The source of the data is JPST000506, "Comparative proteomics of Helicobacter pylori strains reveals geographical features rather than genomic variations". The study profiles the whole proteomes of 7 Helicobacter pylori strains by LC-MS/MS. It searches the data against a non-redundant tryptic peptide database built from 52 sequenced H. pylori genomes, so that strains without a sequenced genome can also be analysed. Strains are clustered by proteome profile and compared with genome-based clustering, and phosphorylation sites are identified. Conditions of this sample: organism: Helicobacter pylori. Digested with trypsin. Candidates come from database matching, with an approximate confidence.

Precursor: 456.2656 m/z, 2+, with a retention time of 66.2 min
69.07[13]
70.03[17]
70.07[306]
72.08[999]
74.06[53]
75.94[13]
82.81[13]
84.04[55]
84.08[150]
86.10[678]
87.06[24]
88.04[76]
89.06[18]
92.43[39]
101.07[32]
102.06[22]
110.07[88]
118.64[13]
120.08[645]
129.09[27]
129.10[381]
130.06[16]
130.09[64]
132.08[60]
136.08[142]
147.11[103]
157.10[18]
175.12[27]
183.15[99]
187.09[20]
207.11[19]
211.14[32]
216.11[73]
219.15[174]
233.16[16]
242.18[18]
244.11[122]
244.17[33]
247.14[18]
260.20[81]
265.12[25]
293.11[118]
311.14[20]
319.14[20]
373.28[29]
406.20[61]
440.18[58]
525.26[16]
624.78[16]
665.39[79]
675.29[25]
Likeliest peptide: VFYEILK
Posterior probability: 60%
Next best: VFYELLK (10%); something else (30%)
Mass alone cannot separate the I and L versions.
Neutral mass: 910.517 Da
Peaks accounted for (best match): y1 at 147.11, y2 at 260.20, y3 at 373.28, y5 at 665.39, b2 at 247.14, y1-H2O at 129.10, y1-NH3 at 130.09, y2-H2O at 242.18, a2 at 219.15, internal-YE-CO at 265.12, internal-YE at 293.11, internal-FY at 311.14, internal-YEI at 406.20, internal-FYE at 440.18, immonium V at 72.08, immonium E-H2O at 84.04, immonium K-NH3 at 84.08, immonium L/I at 86.10, immonium E at 102.06, immonium F at 120.08, immonium Y at 136.08